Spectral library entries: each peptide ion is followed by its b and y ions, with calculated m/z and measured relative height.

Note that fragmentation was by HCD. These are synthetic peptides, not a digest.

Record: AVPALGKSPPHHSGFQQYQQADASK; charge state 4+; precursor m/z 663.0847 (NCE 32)
147.113 118 y1
171.113 423 b2
234.145 294 y2
268.166 47 b3
305.182 376 y3
310.156 35 y6++
339.203 176 b4
374.185 47 y7++
420.209 364 y4
452.287 82 b5
455.717 71 y8++
491.246 681 y5
619.305 999 y6
714.344 35 y19+++
724.435 71 b8
733.351 35 y20+++
742.394 94 b15++
747.363 835 y7
771.045 47 y21+++
794.724 35 y22+++
797.866 59 y14++
806.423 317 b16++
827.075 259 y23+++
866.395 35 y15++
870.452 458 b17++
910.427 623 y8
914.922 24 y16++
951.984 59 b18++
963.448 141 y17++
1006.964 82 y18++
1016.013 24 b19++
1038.485 129 y9
1099.522 47 y20++
1156.064 35 y21++
1191.583 35 y22++
1457.666 47 y13

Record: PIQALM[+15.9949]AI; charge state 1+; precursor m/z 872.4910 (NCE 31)
211.144 150 b2
339.203 809 b3
350.174 120 y3
410.240 999 b4
463.258 50 y4
523.324 330 b5
534.296 20 y5
662.354 50 y6
670.359 180 b6
741.396 140 b7

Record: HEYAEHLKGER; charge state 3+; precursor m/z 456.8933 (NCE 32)
175.119 739 y1
181.095 50 y3++
267.109 440 b2
301.685 60 y5++
361.183 539 y3
370.214 460 y6++
384.159 569 b6++
430.172 90 b3
434.735 100 y7++
470.254 330 y8++
489.278 999 y4
501.209 150 b4
533.259 170 b9++
551.786 440 y9++
602.362 629 y5
616.307 340 y10++
630.252 599 b5
739.421 180 y6
767.311 140 b6
868.464 80 y7
880.395 60 b7
939.501 80 y8

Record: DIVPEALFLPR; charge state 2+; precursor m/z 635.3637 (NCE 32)
229.118 529 b2
272.172 60 y2
328.187 60 b3
385.256 50 y3
471.774 519 y8++
521.308 40 y9++
532.324 140 y4
645.408 100 y5
716.445 280 y6
845.488 140 y7
942.541 999 y8
1041.609 50 y9

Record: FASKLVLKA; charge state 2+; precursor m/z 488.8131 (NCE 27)
218.150 410 y2
219.113 470 b2
306.145 60 b3
323.700 20 b6++
331.234 130 y3
379.760 310 y7++
415.279 290 y8++
430.302 90 y4
434.240 60 b4
444.289 250 b8++
543.386 160 y5
547.324 120 b5
646.392 380 b6
671.481 120 y6
758.513 699 y7
759.476 999 b7
829.551 200 y8

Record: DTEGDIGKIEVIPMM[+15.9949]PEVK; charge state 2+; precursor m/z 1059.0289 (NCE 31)
147.113 54 y1
217.082 43 b2
246.181 333 y2
403.146 54 b4
472.277 859 y4
518.173 333 b5
619.312 54 y5
631.257 172 b6
688.278 54 b7
743.904 54 y13++
800.446 64 y14++
816.373 64 b8
847.405 999 y7
929.457 301 b9
960.489 236 y8
1058.500 118 b10
1157.568 193 b11
1188.600 172 y10
1270.652 408 b12
1301.684 150 y11

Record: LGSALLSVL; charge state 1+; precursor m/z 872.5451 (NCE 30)
132.102 40 y1
171.113 50 b2
231.170 90 y2
258.145 140 b3
329.182 899 b4
442.266 999 b5
555.350 170 b6
642.382 110 b7
741.451 50 b8

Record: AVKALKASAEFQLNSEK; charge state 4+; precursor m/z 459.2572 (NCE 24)
147.113 120 y1
171.113 160 b2
239.119 20 y4++
276.155 60 y2
295.661 90 y5++
299.208 20 b3
323.862 10 b10+++
359.690 20 y6++
363.187 260 y3
370.245 70 b4
372.885 10 b11+++
385.250 20 b8++
420.769 50 b9++
433.224 20 y7++
451.233 10 y12+++
477.230 889 y4
483.329 290 b5
485.290 589 b10++
558.824 430 b11++
590.314 999 y5
611.424 30 b6
622.854 360 b12++
679.396 10 b13++
682.461 20 b7
718.373 140 y6
769.493 20 b8
840.530 20 b9
865.441 10 y7
969.573 70 b10
1116.641 30 b11

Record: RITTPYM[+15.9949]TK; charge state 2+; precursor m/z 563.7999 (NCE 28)
147.113 400 y1
248.160 779 y2
270.192 40 b2
285.174 190 b5++
366.706 100 b6++
371.240 90 b3
395.196 240 y3
440.223 240 b7++
472.288 490 b4
490.747 90 b8++
558.259 50 y4
569.341 20 b5
655.312 270 y5
732.404 999 b6
756.360 50 y6
857.407 80 y7
879.439 739 b7
970.491 100 y8
980.487 330 b8

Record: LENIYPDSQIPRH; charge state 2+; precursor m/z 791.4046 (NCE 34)
156.077 60 y1
243.134 420 b2
357.177 809 b3
409.231 250 y3
470.261 100 b4
522.315 50 y4
556.778 40 y9++
633.324 20 b5
650.373 30 y5
737.405 370 y6
852.432 70 y7
949.485 999 y8
1112.548 420 y9
1225.632 60 y10
1339.675 40 y11